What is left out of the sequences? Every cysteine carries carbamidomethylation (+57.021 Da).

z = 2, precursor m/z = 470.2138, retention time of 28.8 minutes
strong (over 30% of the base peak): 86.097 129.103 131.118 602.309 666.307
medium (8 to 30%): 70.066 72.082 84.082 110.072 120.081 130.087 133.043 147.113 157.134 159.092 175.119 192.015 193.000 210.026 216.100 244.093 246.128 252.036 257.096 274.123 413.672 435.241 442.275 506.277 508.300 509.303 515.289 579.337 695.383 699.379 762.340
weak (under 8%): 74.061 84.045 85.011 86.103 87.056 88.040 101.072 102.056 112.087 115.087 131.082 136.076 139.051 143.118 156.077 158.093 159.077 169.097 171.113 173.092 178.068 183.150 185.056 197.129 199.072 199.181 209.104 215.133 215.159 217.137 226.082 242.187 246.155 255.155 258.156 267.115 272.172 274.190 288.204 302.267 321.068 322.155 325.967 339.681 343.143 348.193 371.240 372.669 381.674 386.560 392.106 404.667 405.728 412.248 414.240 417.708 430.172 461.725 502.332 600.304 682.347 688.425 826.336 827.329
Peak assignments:
| m/z | ion |
|---|---|
| 175.119 | y1 +R |
| 322.155 | y2 +M[Oxidation] |
| 435.241 | y3 +L |
| 506.277 | y4 +A |
| 666.307 | y5 +C |
| 826.336 | y6 +C |
| 413.672 | y6++ |
| 274.123 | b2 +LC |
| 158.093 | y1-NH3 |
| 258.156 | y2-CH4SO |
| 371.240 | y3-CH4SO |
| 442.275 | y4-CH4SO |
| 602.309 | y5-CH4SO |
| 762.340 | y6-CH4SO |
| 381.674 | y6-CH4SO++ |
| 246.128 | a2 |
| 392.106 | internal CCA |
| 86.097 | Imm-L/I |
| 112.087 | Imm-R-NH3 |
| 133.043 | Imm-C(cam) |
Suggested sequence: LCCALM[Oxidation]R 0.99
Chemical formula: C36H66N12O11S3
Calculated monoisotopic mass: 938.4136 Da
Precursor mass error: -0.6 ppm
Matched intensity: 37%
Backbone bonds with an ion: 6 of 6

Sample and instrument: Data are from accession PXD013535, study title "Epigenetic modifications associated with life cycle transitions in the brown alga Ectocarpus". The sample under study is from Ectocarpus siliculosus. The digest was prepared with trypsin. Data were collected with HCD fragmentation on Q Exactive HF-X.